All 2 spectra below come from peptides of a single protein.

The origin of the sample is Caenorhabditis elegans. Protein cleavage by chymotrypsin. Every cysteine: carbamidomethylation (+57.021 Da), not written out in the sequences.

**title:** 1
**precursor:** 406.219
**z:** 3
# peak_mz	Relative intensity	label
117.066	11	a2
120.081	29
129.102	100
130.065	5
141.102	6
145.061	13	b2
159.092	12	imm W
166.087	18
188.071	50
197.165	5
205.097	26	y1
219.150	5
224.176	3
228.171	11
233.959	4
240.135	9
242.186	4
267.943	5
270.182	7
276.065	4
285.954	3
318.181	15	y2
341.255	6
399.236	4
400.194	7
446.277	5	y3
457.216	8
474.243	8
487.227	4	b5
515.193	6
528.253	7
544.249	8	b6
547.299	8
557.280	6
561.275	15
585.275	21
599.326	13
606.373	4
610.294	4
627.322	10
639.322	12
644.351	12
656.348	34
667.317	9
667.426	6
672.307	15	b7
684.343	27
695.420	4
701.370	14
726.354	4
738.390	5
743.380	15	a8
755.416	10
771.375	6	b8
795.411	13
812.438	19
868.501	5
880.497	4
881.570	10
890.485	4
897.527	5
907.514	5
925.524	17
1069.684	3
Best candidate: SGARDGQVKIW (high)

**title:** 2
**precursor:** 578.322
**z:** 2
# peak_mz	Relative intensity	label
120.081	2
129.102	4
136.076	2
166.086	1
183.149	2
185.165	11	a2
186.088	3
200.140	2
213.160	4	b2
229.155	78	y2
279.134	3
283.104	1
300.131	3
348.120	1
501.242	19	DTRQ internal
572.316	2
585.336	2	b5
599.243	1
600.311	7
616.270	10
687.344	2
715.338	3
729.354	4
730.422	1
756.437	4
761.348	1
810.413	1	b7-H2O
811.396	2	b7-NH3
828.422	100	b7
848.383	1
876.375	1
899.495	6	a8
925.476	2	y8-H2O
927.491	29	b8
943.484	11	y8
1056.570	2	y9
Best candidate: VLDTRQDVPL (high)

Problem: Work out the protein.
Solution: DDB1- and CUL4-associated factor 13 (dcaf-13, Q23494).

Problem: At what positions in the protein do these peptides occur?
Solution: SGARDGQVKIW (84-94), VLDTRQDVPL (220-229).

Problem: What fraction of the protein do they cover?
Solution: Residues covered: 21; residues in the protein: 444; coverage: 5%.